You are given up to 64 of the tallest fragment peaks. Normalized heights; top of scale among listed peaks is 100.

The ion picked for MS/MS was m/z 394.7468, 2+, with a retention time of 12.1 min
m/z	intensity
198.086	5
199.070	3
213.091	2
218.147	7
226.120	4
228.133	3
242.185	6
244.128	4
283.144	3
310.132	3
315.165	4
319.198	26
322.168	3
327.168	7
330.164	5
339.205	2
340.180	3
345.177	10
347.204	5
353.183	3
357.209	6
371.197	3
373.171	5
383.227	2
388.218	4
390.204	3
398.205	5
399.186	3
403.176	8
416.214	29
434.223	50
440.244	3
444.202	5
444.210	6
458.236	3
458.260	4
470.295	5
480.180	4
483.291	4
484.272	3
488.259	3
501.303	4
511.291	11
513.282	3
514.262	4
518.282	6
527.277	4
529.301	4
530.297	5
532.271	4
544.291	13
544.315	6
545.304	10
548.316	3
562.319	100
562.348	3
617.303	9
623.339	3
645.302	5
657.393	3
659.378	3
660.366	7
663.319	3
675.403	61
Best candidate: LLKDTAK, probability 0.98
Modifications: none
Formula: C35H65N9O11
Precursor mass error: -1.7 ppm
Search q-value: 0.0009
Source protein: Glycosyl transferase family protein (CCNA_00502, A0A0H3C700)
Measured neutral mass: 787.479 Da
Fragment matches: y2 218.15, int. LK 242.19, int. KD 244.13, y3 319.20, int. KDT-H2O 327.17, int. KDT 345.18, y4-H2O 416.21, y4 434.22, int. LKDT 458.26, b4 470.30, y5-H2O 544.32, y5 562.32, y6-H2O 657.39, y6 675.40

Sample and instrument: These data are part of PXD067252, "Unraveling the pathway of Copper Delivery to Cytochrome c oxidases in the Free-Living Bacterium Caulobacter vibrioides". The biological material was derived from Caulobacter vibrioides NA1000. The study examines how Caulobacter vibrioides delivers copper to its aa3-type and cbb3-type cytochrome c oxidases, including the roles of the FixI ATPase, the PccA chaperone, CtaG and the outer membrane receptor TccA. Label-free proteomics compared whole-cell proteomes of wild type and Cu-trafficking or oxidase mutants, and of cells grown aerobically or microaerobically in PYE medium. Peptides were generated by digestion with trypsin. The measurements were made on timsTOF Pro.